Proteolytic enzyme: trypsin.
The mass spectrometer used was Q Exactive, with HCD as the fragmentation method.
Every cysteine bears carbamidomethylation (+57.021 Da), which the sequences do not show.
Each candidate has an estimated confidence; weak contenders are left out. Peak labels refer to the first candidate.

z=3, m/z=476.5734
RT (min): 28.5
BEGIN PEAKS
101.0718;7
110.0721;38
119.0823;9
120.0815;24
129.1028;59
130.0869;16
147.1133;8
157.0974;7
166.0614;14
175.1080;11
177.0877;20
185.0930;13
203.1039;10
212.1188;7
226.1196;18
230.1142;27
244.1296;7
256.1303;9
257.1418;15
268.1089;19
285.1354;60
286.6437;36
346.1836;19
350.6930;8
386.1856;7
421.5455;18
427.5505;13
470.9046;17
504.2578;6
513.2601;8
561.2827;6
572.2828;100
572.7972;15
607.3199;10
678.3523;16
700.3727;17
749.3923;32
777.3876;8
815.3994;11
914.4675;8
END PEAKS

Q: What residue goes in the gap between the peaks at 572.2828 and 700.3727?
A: Difference 128.0899, in line with lysine (K) (residue mass 128.0950).

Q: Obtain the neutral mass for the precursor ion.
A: From (m/z − 1.00728) × 3 we get 1426.698 Da.

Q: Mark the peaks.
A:
101.0718 imm(Q)
110.0721 imm(H)
120.0815 imm(F)
230.1142 TQ internal
244.1296 DK internal
257.1418 a(2)
285.1354 b(2)
286.6437 y(5)++
346.1836 y(3)
350.6930 y(6)++
386.1856 b(3)
427.5505 y(11)+++
470.9046 precursor-NH3+++
513.2601 y(9)-NH3++
572.2828 y(5)
700.3727 y(6)
815.3994 y(7)
914.4675 y(8)

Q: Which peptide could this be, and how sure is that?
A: FHTQVDKPENGR, probability 0.99